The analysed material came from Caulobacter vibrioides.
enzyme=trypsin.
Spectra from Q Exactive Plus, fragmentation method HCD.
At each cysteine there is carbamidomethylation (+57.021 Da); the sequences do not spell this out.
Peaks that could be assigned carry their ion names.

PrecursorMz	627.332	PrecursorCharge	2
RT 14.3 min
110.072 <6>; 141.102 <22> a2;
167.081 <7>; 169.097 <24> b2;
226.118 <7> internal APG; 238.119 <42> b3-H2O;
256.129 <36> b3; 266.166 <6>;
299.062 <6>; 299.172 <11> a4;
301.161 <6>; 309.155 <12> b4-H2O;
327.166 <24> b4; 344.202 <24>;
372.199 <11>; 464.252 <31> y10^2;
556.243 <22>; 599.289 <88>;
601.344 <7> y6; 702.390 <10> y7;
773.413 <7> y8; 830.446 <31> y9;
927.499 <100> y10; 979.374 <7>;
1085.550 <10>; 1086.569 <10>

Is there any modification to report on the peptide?
Modifications to report: none.

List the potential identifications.
APSAPGATGAAVQR
Chance of being right: 99%

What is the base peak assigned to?
Assignment for m/z 927.499: y10, i.e. the last 10 residues (PGATGAAVQR), charge 1+.

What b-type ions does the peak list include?
b2, b3 and b4.